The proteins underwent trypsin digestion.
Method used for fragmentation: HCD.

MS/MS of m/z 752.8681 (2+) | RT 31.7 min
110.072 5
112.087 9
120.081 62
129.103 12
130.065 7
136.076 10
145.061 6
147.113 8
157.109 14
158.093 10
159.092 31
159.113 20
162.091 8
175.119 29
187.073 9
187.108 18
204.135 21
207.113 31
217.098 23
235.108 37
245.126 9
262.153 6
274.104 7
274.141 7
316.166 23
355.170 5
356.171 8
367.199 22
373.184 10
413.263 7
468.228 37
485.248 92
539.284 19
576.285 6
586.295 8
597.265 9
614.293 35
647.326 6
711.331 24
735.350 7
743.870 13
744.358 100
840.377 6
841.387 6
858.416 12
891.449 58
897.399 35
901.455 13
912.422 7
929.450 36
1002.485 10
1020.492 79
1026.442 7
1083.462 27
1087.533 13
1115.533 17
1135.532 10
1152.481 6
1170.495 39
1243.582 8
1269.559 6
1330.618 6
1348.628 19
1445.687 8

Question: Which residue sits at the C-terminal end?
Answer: Residue: arginine (R).

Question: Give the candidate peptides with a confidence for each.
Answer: RGGVDEPFAWQSR (confident)

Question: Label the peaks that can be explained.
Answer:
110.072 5 n/a
112.087 9 Imm-R-NH3
120.081 62 Imm-F
129.103 12 n/a
130.065 7 n/a
136.076 10 n/a
145.061 6 n/a
147.113 8 n/a
157.109 14 y1-H2O
158.093 10 y1-NH3
159.092 31 Imm-W
159.113 20 n/a
162.091 8 n/a
175.119 29 y1
187.073 9 n/a
187.108 18 n/a
204.135 21 n/a
207.113 31 n/a
217.098 23 n/a
235.108 37 n/a
245.126 9 y2-NH3
262.153 6 y2
274.104 7 n/a
274.141 7 n/a
316.166 23 int(PFA)
355.170 5 n/a
356.171 8 b7++
367.199 22 n/a
373.184 10 y3-NH3
413.263 7 n/a
468.228 37 b5-NH3
485.248 92 b5
539.284 19 n/a
576.285 6 y4
586.295 8 a6
597.265 9 b6-NH3
614.293 35 b6
647.326 6 y5
711.331 24 b7
735.350 7 n/a
743.870 13 precursor-H2O++
744.358 100 precursor-NH3++
840.377 6 n/a
841.387 6 b8-NH3
858.416 12 b8
891.449 58 y7
897.399 35 n/a
901.455 13 a9
912.422 7 b9-NH3
929.450 36 b9
1002.485 10 y8-H2O
1020.492 79 y8
1026.442 7 n/a
1083.462 27 n/a
1087.533 13 a10
1115.533 17 b10
1135.532 10 y9
1152.481 6 n/a
1170.495 39 n/a
1243.582 8 b11
1269.559 6 n/a
1330.618 6 b12
1348.628 19 y12
1445.687 8 n/a
Looks chimeric with: FSVSGEGEGDATYGK, 2+, precursor 752.33. Ions: y1 147.113, y2 204.135, b2 235.108, y3 367.199, y5 539.284, y8 840.377, y9 897.399, y10 1026.442, y11 1083.462, y12 1170.495, y13 1269.559